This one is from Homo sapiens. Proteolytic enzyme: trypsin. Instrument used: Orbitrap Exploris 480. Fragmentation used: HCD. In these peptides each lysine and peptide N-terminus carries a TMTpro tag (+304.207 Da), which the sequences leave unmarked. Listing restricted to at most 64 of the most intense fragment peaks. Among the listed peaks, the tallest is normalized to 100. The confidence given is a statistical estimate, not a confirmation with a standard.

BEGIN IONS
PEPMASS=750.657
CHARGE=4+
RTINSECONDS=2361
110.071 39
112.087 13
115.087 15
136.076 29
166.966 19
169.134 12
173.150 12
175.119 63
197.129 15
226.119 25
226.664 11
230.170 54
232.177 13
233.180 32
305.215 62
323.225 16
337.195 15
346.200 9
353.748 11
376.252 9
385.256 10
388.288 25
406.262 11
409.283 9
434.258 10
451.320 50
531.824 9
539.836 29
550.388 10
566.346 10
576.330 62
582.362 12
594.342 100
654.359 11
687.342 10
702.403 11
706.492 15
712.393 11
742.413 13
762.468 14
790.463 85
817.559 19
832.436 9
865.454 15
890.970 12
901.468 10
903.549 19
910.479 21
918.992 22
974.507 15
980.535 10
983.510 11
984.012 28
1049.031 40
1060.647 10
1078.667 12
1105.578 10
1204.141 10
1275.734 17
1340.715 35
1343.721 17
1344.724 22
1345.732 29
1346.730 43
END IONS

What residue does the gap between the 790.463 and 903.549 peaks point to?
They sit 113.086 apart, and that matches leucine or isoleucine (L/I) (residue mass 113.084).

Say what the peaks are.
{"imm. R-17": 112.09, "internal PV-28": 169.13, "y1": 175.12, "internal PV": 197.13, "tag ion": 305.22, "y3^2": 353.75, "b1": 406.26, "y6^2": 539.84, "a3": 566.35, "b3-18": 576.33, "b3": 594.34, "y3": 706.49, "y9^2": 712.39, "a5": 762.47, "b5": 790.46, "y11-17^2": 832.44, "y20^3": 865.45, "b6": 903.55, "y13-17^2": 910.48, "y13^2": 918.99, "y14-18^2": 974.51, "y14^2": 983.51, "y15^2": 1049.03, "y6-18": 1060.65, "y6": 1078.67, "y16^2": 1105.58}

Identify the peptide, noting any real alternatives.
#1 TSTPVIMEGVQEETDTRDVKR | 0.99

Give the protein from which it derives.
Biorientation of chromosomes in cell division protein 1-like 1 (BOD1L1, Q8NFC6), residues 658 to 678.

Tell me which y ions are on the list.
y1, y3, y6, y9, y13, y14, y15, y16 and y20.

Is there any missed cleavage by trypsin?
2 left uncut: after R17 and K20.